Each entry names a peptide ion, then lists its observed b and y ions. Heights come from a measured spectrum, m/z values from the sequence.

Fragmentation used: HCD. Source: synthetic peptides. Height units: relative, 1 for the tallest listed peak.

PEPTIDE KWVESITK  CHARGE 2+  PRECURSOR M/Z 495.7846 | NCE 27
147.1128; 0.220 [y1]
248.1605; 0.260 [y2]
315.1815; 0.070 [b2]
361.2445; 0.030 [y3]
414.2500; 0.040 [b3]
431.7371; 0.020 [y7^2]
448.2766; 0.140 [y4]
543.2925; 0.030 [b4]
577.3192; 0.210 [y5]
630.3246; 0.060 [b5]
676.3876; 0.660 [y6]
743.4086; 0.140 [b6]
844.4564; 0.150 [b7]
862.4669; 1.000 [y7]

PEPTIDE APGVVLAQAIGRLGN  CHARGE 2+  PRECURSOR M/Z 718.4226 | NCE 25
133.0608; 0.110 [y1]
169.0972; 0.110 [b2]
190.0822; 0.090 [y2]
226.1186; 0.140 [b3]
303.1663; 0.330 [y3]
325.1870; 0.830 [b4]
424.2554; 0.780 [b5]
459.2674; 0.280 [y4]
506.7986; 0.020 [y10^2]
516.2889; 1.000 [y5]
537.3395; 0.660 [b6]
556.3328; 0.030 [y11^2]
567.3431; 0.810 [b12^2]
605.8669; 0.010 [y12^2]
608.3766; 0.470 [b7]
623.8851; 0.800 [b13^2]
629.3729; 0.490 [y6]
634.3777; 0.030 [y13^2]
652.3959; 0.700 [b14^2]
682.9041; 0.490 [y14^2]
700.4100; 0.660 [y7]
736.4352; 0.330 [b8]
807.4723; 0.260 [b9]
828.4686; 0.620 [y8]
899.5057; 0.910 [y9]
920.5564; 0.380 [b10]
977.5778; 0.120 [b11]
1012.5898; 0.820 [y10]
1111.6582; 0.720 [y11]
1133.6790; 0.210 [b12]
1210.7267; 0.030 [y12]
1246.7631; 0.050 [b13]
1267.7480; 0.130 [y13]
1303.7844; 0.020 [b14]

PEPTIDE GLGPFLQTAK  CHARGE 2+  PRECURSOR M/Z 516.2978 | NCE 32
147.1128; 0.170 [y1]
171.1128; 0.370 [b2]
218.1499; 0.090 [y2]
228.1343; 0.140 [b3]
319.1976; 0.200 [y3]
354.2080; 0.060 [y6^2]
402.7343; 1.000 [y7^2]
431.2451; 0.430 [y8^2]
447.2562; 0.310 [y4]
472.2554; 0.020 [b5]
487.7871; 0.010 [y9^2]
560.3402; 0.600 [y5]
707.4086; 0.770 [y6]
804.4614; 0.360 [y7]
861.4828; 0.800 [y8]

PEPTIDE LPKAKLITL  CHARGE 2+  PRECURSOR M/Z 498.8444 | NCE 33
132.1019; 0.130 [y1]
211.1441; 0.090 [b2]
233.1496; 0.500 [y2]
326.2312; 0.080 [b6^2]
339.2391; 0.040 [b3]
346.2336; 0.010 [y3]
382.7733; 0.030 [b7^2]
393.7760; 0.080 [y7^2]
410.2762; 0.050 [b4]
433.2971; 0.140 [b8^2]
442.3024; 1.000 [y8^2]
538.3712; 0.130 [b5]
587.4127; 0.050 [y5]
651.4552; 0.390 [b6]
658.4498; 0.230 [y6]
764.5392; 0.160 [b7]
786.5447; 0.290 [y7]
865.5870; 0.050 [b8]
883.5975; 0.160 [y8]

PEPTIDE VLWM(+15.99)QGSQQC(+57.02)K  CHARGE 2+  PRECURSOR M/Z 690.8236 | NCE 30
147.1128; 0.210 [y1]
213.1598; 0.390 [b2]
307.1435; 0.460 [y2]
399.2391; 0.270 [b3]
435.2020; 0.110 [y3]
491.7077; 0.170 [y8^2]
546.2745; 0.170 [b4]
563.2606; 0.090 [y4]
584.7473; 0.980 [y9^2]
641.2894; 0.180 [y10^2]
650.2927; 0.270 [y5]
674.3331; 0.040 [b5]
707.3141; 1.000 [y6]
835.3727; 0.700 [y7]
982.4081; 0.850 [y8]
1074.5037; 0.040 [b9]
1168.4874; 0.600 [y9]
1281.5714; 0.030 [y10]

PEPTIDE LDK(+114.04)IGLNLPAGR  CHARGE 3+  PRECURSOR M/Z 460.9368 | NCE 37
175.1190; 0.090 [y1]
200.6188; 0.140 [y4^2]
229.1183; 0.030 [b2]
232.1404; 0.040 [y2]
303.1775; 0.190 [y3]
400.2303; 1.000 [y4]
471.2562; 0.090 [b3]
513.3143; 0.070 [y5]
584.3402; 0.040 [b4]
627.3573; 0.070 [y6]
641.3617; 0.050 [b5]
754.4457; 0.040 [b6]
797.4628; 0.030 [y8]
868.4887; 0.020 [b7]
910.5469; 0.010 [y9]